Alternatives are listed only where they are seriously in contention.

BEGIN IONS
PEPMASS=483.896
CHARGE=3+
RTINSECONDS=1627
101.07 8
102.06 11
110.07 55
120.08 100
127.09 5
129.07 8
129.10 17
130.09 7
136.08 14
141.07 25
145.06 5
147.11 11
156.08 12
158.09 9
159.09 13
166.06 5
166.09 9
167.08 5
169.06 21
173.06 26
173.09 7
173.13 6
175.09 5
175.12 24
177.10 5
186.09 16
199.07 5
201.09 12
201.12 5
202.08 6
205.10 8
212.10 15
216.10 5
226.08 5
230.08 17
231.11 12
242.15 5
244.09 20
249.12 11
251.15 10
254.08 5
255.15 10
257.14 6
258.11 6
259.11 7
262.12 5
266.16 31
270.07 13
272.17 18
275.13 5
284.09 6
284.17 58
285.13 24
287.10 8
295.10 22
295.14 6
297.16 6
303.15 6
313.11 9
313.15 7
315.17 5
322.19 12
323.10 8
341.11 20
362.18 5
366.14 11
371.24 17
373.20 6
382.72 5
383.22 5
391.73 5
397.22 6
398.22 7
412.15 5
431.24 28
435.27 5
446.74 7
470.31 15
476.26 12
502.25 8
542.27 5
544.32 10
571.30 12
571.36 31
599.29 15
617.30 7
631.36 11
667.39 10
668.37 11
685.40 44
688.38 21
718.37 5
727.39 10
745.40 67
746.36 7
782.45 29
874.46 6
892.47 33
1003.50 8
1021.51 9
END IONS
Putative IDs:
1) ANDGAEFGGSLFHK 0.99
Elemental formula: C64H92N18O21
Matched intensity: 47%
Taxon: Scylla paramamosain
Neutral mass: 1448.666 Da
Specificity: one end was not made by the enzyme
Order not shown by the fragments: A1-N2, D3-A5
Marked peaks:
imm F 120.08
y7 745.40
y2 284.17
imm H 110.07
y8 892.47
y2-H2O 266.16
y3 431.24
b2-NH3 169.06
y6 688.38
internal DGA 244.09
b4-NH3 341.11
y1-H2O 129.10
b2 186.09
imm E 102.06
y1 147.11
y5 631.36
y4 544.32
y7-H2O 727.39
a2 158.09
y9 1021.51
y9-H2O 1003.50
y9-H2O²⁺ 502.25
internal NDG 287.10
y8²⁺ 446.74
internal LFH 398.22
y1-NH3 130.09
b3-NH3 284.09
internal GGS 202.08
y7²⁺ 373.20
internal GAE 258.11
y8-H2O 874.46
internal FGG 262.12
internal GGSL 315.17
b5-NH3 412.15

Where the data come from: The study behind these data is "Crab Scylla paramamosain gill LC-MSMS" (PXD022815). The sample originates from Scylla paramamosain. Label-free proteomics of mud crab gills to study responses to low (5 ppt) and high (33 ppt) salinity compared with 25 ppt control, after 6 hours and 10 days of exposure. Three individuals per group were sampled. Peptides were produced with trypsin as the protease. The instrument was Orbitrap Fusion Lumos, and the fragmentation method was HCD.